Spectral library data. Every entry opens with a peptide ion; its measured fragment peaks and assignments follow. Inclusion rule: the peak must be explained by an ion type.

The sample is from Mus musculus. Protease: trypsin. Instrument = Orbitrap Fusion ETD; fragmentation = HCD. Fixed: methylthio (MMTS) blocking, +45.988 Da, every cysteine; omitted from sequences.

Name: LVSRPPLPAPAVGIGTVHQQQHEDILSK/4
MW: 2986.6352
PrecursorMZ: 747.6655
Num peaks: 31
129.102 8 y1-H2O
141.102 14 PA-CO internal
169.097 32 PA internal
185.165 30 a2
213.160 13 b2
234.145 11 y2
268.166 11 PAV internal
325.188 9 PAVG internal
341.194 10 SRP internal
347.229 10 y3
430.772 13 b8++
460.313 13 y4
466.291 10 b9++
550.335 7 b11++
681.844 15 y11++
686.366 29 y19+++
735.490 25 a7
763.485 74 b7
810.415 36 y14++
841.440 8 y7
866.956 12 y15++
895.466 69 y16++
903.580 36 a9
925.836 19 y26+++
931.575 100 b9
945.000 33 y17++
980.513 19 y18++
1029.045 50 y19++
1099.663 15 b11
1225.623 8 y10
1362.683 14 y11
Confidence: 99%